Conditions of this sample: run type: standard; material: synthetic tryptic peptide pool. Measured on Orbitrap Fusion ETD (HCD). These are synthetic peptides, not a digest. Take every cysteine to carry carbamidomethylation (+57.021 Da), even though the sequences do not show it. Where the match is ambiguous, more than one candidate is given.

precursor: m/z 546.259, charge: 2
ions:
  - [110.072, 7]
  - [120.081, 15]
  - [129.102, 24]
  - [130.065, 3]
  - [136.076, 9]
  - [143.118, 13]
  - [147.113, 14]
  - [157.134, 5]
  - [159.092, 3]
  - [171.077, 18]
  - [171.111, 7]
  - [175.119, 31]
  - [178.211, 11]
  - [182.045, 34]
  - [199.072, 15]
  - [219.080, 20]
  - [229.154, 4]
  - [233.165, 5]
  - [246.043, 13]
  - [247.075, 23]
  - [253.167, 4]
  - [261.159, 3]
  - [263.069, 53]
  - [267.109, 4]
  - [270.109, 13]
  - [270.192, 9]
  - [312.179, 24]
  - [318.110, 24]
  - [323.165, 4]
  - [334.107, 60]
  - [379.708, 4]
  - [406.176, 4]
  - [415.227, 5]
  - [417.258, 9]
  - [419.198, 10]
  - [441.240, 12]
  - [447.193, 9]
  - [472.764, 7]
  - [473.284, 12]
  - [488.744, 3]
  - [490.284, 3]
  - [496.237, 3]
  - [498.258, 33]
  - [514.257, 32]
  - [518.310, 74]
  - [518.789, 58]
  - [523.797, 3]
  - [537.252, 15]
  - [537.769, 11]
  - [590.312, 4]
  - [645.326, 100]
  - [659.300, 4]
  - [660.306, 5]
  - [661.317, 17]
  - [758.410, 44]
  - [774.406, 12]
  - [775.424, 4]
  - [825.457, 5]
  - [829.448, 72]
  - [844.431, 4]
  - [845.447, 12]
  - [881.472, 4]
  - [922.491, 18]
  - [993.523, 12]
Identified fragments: 175.119 -> y1 | 312.179 -> y2 | 498.258 -> y3 | 645.326 -> y4 | 323.165 -> y4^2 | 758.410 -> y5 | 379.708 -> y5^2 | 829.448 -> y6 | 415.227 -> y6^2 | 488.744 -> y7^2 | 263.069 -> b2 | 334.107 -> b3 | 447.193 -> b4 | 199.072 -> b2-64 | 270.109 -> b3-64 | 419.198 -> a4 | 514.257 -> parent-64^2 | 537.252 -> parent-18^2 | 219.080 -> int. M[Oxidation]A | 233.165 -> int. IF-28 | 261.159 -> int. IF | 110.072 -> immonium H | 120.081 -> immonium F | 159.092 -> immonium W
Top hit: DM[Oxidation]AIFWHR, probability 0.99
PTMs: oxidation on M2
Molecular formula: C50H70N14O12S
Cleavages seen: 7 of 7
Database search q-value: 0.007
Neutral mass: 1090.503 Da